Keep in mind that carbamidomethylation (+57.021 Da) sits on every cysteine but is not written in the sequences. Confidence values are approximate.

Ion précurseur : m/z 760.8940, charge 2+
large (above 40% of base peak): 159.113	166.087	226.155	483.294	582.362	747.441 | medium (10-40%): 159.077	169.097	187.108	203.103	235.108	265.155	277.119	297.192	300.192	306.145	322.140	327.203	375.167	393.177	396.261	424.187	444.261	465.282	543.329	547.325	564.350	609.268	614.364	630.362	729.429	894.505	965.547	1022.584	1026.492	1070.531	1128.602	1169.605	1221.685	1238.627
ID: TGFSYAFPKAVSVF (prob. 99%)
Chemical formula: C75H105N15O19 | Cleavages seen: 10 of 13 | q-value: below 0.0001 | Protein match: Monocarboxylate transporter 4 (Slc16a3, P57787) | Location: 32-45 | Precursor neutral mass: 1519.773 Da | Order taken from the database: T1-G2, P8-A10
Ions assigned: y1 166.087; y2 265.155; y7 747.441; y8 894.505; y9 965.547; y10 1128.602; b2 159.077; b3 306.145; b4 393.177; b10 1070.531; b11 1169.605; y7-18 729.429; b4-18 375.167; b6-18 609.268; b12-18 1238.627; int PKA 297.192; int SYA 322.140; int PKAV 396.261; int AFPK 444.261; int PKAVS 483.294; int PKAVSV 582.362

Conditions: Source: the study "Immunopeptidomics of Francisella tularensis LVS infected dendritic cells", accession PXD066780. The peptides were analyzed without enzymatic digestion. The peptides were measured on Q Exactive.